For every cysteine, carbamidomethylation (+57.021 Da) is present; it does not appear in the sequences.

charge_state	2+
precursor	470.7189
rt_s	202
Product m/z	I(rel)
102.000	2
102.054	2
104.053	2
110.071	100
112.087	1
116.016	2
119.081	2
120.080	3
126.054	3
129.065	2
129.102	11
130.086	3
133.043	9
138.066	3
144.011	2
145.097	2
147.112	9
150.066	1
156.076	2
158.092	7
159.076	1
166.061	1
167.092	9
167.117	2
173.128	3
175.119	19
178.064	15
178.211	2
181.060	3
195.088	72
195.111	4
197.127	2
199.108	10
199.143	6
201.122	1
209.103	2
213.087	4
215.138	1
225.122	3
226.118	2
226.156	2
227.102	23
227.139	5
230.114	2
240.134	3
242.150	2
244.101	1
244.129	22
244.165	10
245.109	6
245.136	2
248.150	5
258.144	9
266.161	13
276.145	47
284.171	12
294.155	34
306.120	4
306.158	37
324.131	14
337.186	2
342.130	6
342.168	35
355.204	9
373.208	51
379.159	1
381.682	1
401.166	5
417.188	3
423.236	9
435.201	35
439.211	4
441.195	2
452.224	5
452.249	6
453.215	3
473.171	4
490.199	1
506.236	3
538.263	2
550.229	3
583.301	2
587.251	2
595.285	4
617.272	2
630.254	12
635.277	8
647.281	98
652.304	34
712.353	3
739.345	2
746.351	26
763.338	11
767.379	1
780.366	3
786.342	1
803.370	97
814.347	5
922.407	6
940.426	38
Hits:
* HGVPDEMR | 0.99
Elemental formula: C38H61N13O13S
Observed mass: 939.423 Da
Residues whose order the peaks leave open: none
Ion assignments:
102.05 → imm E
104.05 → imm M
110.07 → imm H
112.09 → imm R-NH3
158.09 → y1-NH3
167.09 → a2
175.12 → y1
195.09 → b2
197.13 → internal VP
213.09 → internal PD
266.16 → a3
276.15 → b3-H2O
294.16 → b3
306.16 → y2
342.13 → internal PDE
417.19 → y3-H2O
435.20 → y3
441.20 → internal VPDE
473.17 → internal PDEM
506.24 → b5
550.23 → y4
617.27 → b6-H2O
630.25 → y5-NH3
635.28 → b6
647.28 → y5
746.35 → y6
786.34 → y7-NH3
803.37 → y7
940.43 → prec

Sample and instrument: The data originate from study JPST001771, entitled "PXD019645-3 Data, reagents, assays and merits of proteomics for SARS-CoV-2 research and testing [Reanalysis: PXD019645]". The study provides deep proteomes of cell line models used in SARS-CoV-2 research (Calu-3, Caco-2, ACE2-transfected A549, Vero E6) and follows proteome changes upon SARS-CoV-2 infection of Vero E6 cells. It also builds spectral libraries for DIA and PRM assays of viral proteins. The proteins had been digested by trypsin. Instrument of acquisition: Orbitrap Fusion Lumos.